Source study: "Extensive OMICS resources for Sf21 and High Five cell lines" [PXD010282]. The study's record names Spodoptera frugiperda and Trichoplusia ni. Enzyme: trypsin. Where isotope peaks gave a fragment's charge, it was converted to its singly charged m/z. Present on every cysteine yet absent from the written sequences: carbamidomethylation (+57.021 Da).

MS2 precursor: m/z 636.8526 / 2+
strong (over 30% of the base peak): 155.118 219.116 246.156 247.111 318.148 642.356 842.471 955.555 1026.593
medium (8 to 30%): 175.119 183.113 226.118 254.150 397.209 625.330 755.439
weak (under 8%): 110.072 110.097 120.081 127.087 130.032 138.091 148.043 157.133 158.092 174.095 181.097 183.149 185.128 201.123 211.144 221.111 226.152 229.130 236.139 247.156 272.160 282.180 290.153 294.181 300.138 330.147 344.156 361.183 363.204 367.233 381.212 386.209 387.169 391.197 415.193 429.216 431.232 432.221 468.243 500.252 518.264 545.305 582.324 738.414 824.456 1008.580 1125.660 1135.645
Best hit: M(+15.99)VALSLPLADAR
P(correct): 0.99
Calculated monoisotopic mass: 1271.6908 Da
Precursor mass error: -0.1 ppm
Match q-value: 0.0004
Measured neutral mass: 1271.691 Da
Residues the ladder does not order: none
Explained peaks:
219.116 → a2
246.156 → y2
318.148 → b3
642.356 → y6
1026.593 → y10
247.111 → b2
842.471 → y8
955.555 → y9
254.150 → b3-CH4SO
755.439 → y7
175.119 → y1
183.113 → b2-CH4SO
625.330 → y6-NH3
397.209 → int. PLAD
500.252 → b5-H2O
300.138 → b3-H2O
211.144 → int. LP
1125.660 → y11
367.233 → b4-CH4SO
361.183 → y3
282.180 → int. PLA
272.160 → int. ALS
183.149 → int. LP-CO
1008.580 → y10-H2O
431.232 → b4
290.153 → a3
229.130 → y2-NH3
432.221 → y4
824.456 → y8-H2O
157.133 → int. AL-CO
468.243 → int. PLADA
518.264 → b5
185.128 → int. AL
158.092 → y1-NH3
545.305 → y5
344.156 → y3-NH3
201.123 → int. LS
738.414 → y7-NH3
415.193 → y4-NH3